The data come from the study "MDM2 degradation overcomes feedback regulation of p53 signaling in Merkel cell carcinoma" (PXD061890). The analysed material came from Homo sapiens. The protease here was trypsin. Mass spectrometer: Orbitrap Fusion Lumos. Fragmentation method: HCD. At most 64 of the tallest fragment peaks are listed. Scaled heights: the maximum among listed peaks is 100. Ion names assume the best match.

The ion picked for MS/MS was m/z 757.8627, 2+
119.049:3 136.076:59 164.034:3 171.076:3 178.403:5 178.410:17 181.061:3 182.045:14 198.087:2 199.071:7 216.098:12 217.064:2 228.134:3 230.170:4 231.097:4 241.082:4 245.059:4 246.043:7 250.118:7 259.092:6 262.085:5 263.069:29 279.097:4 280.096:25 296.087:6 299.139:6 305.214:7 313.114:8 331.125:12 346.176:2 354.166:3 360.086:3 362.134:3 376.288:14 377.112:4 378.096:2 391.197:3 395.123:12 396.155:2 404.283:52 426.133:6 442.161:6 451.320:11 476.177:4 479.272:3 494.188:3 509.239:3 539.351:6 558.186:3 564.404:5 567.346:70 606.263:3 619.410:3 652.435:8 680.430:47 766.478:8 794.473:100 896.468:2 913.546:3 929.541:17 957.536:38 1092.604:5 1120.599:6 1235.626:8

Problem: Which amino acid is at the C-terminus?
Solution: The residue is asparagine (N).

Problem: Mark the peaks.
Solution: 280.096 -> y2 +M(+15.99)N; 395.123 -> y3 +D; 558.186 -> y4 +Y; 404.283 -> b1 +(+304.21)-V; 567.346 -> b2 +Y; 680.430 -> b3 +I; 794.473 -> b4 +N; 957.536 -> b5 +Y; 1120.599 -> b6 +Y; 1235.626 -> b7 +D; 216.098 -> y2-CH4SO; 262.085 -> y2-H2O; 263.069 -> y2-NH3; 331.125 -> y3-CH4SO; 377.112 -> y3-H2O; 378.096 -> y3-NH3; 494.188 -> y4-CH4SO; 376.288 -> a1; 539.351 -> a2; 652.435 -> a3; 766.478 -> a4; 929.541 -> a5; 1092.604 -> a6; 228.134 -> int(IN); 279.097 -> int(YD); 391.197 -> int(YIN); 426.133 -> int(YDM(+15.99)); 442.161 -> int(YYD); 136.076 -> immonium Y; 305.214 -> intact tag

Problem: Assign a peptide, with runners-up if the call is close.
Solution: (+304.21)-VYINYYDM(+15.99)N (near certain, 99%)

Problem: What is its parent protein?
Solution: Macrophage migration inhibitory factor (MIF, P14174), residues 95 to 103.

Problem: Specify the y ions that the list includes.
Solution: y2, y3 and y4.

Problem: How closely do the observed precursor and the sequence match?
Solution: The m/z should be 757.8615 in theory, so the error is +1.6 ppm.

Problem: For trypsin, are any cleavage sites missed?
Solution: The peptide contains none.